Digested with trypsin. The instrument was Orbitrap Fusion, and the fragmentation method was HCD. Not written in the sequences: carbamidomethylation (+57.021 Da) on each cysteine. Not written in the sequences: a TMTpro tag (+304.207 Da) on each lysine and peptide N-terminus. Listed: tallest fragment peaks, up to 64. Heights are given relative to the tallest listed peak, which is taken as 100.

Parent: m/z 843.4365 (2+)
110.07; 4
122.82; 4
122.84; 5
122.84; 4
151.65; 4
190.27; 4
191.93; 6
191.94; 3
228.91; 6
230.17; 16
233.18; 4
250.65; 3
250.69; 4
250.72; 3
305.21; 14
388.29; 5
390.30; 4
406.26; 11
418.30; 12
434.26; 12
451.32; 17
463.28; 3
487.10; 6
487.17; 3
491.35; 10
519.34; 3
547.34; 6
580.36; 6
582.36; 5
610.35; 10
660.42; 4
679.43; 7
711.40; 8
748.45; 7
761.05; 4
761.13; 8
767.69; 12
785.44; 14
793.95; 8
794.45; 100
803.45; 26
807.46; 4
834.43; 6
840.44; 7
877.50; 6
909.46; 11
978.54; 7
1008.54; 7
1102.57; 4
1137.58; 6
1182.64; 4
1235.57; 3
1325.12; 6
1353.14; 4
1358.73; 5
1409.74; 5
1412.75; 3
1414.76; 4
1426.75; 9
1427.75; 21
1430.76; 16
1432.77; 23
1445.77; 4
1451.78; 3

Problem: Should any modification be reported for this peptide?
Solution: Yes, record phosphorylation on S6.

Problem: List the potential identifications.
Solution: TGFTES(ph)VEK
Confidence: very high
Runners-up: none

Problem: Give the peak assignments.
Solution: whole tag 305.21, b1 406.26, y1 451.32, b2 463.28, y2 580.36, a3 582.36, b3 610.35, y3 679.43, b4 711.40, y4-H3PO4 748.45, p-H3PO4++ 794.45, p-H2O++ 834.43, b5 840.44, y5-H3PO4 877.50, b6-H3PO4 909.46, y6-H3PO4 978.54, b7-H3PO4 1008.54, b8-H3PO4 1137.58, y8-H3PO4 1182.64, b8 1235.57

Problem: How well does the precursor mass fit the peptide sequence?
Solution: The calculated value is m/z 843.4358, and the resulting error is +0.8 ppm.

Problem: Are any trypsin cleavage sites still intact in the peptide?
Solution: It has none.

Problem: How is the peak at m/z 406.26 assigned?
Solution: The identity of the m/z 406.26 peak is b1: the first residue (T), charge 1+.